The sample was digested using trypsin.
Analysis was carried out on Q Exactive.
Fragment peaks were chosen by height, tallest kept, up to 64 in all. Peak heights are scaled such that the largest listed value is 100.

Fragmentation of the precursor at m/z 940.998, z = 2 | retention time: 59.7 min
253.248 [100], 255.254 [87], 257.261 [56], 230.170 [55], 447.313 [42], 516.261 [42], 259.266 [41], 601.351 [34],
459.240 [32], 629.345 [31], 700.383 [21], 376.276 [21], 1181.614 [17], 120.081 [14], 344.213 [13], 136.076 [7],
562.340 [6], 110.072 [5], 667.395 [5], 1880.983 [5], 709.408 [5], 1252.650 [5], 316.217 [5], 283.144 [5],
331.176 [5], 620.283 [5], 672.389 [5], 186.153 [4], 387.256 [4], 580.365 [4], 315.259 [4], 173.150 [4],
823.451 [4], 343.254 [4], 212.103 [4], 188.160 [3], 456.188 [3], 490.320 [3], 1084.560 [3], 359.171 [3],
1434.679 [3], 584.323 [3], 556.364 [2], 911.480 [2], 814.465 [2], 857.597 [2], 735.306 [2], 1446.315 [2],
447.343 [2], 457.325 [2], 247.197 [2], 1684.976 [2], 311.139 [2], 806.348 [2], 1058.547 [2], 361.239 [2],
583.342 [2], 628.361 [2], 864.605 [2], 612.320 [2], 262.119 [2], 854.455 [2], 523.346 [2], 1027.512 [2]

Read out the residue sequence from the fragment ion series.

The uncharged mass of the precursor at m/z 940.998 (2+) is 1879.981 Da.

y fragments, read from the C-terminus, starting with one water and one proton (19.018):
y1 376.276: +357.258 = K(+229.16)
y2 447.313: +71.037 = A
y3 562.340: +115.027 = D
y4 709.408: +147.068 = F
y5 823.451: +114.043 = N
y? 1084.560: +261.109 = perhaps F + N (order unknown)
y? 1181.614: +97.054 = P
y? 1252.650: +71.036 = A
Delta mass, final y ion to intact peptide (MH+): 628.34 = a stretch that the mass alone does not identify

Reading from the N-terminal end, the b series starts at a proton (1.007):
b1 344.213: +343.206 = N with the terminal +229.16
b2 459.240: +115.027 = D
b3 516.261: +57.021 = G
b4 629.345: +113.084 = L/I
b5 700.383: +71.038 = A
b7 854.455: +154.072 = perhaps G + P (order unknown)
b8 911.480: +57.025 = G
b9 1058.547: +147.067 = F
b? 1434.679: +376.132 = a stretch that the mass alone does not identify
Gap from the last b ion to MH+ - H2O: 428.30 = perhaps A + K(+229.16) (order unknown)

Across the two ladders, b 854.455 to the complement of y 1084.560: 57.02 = G

For the matched peptide, (tmt)-NDGIAPGGFNFDAK(tmt), the calculated mass is 1879.983 Da. Caveat: nothing in these steps tells L from I.

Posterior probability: 0.99
Peak labels:
| m/z | ion |
|---|---|
| 120.081 | F immonium |
| 212.103 | int PGG |
| 230.170 | tag ion |
| 262.119 | int GGF |
| 316.217 | a1 |
| 344.213 | b1 |
| 359.171 | int PGGF |
| 376.276 | y1 |
| 447.313 | y2 |
| 459.240 | b2 |
| 516.261 | b3 |
| 562.340 | y3 |
| 601.351 | a4 |
| 612.320 | b4-NH3 |
| 620.283 | int PGGFNF |
| 629.345 | b4 |
| 672.389 | a5 |
| 700.383 | b5 |
| 709.408 | y4 |
| 823.451 | y5 |
| 854.455 | b7 |
| 911.480 | b8 |
| 1058.547 | b9 |
| 1084.560 | y8 |
| 1181.614 | y9 |
| 1252.650 | y10 |
| 1434.679 | b12 |
| 1880.983 | precursor |